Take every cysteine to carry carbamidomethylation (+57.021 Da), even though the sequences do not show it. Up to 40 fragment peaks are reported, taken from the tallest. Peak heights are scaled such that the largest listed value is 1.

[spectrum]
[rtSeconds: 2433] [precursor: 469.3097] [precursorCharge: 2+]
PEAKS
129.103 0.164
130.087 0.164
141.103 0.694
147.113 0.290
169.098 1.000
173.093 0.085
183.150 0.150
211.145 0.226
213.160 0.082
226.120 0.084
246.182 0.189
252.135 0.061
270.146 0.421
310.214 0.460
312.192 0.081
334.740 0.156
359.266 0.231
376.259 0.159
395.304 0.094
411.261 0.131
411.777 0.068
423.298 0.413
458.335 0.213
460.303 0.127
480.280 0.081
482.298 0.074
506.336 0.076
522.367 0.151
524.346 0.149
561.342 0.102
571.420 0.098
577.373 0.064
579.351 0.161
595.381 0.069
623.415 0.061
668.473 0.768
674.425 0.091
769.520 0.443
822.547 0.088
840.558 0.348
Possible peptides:
- PATPIVLVK (0.99)
From protein: Villin-like protein (VILL, O15195); Organism: Homo sapiens; Observed mass: 936.605 Da
Peak labels: 169.10: b2, 668.47: y6, 141.10: a2, 310.21: int(PIV), 769.52: y7, 270.15: b3, 423.30: int(PIVL), 840.56: y8, 147.11: y1, 359.27: y3, 211.15: int(PI), 458.34: y4, 246.18: y2, 130.09: y1-NH3, 129.10: y1-H2O, 579.35: b6, 376.26: y7-H2O^2+, 334.74: y6^2+, 522.37: int(PIVLV), 183.15: int(PI-CO), 411.26: int(TPIV), 460.30: p-H2O^2+, 561.34: b6-H2O, 571.42: y5, 674.43: b7-H2O, 822.55: y8-H2O, 173.09: int(AT), 213.16: int(IV), 480.28: b5, 312.19: int(TPI), 411.78: y8-H2O^2+, 252.14: b3-H2O

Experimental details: The sample was sourced from Homo sapiens. Ion dissociation was performed by HCD.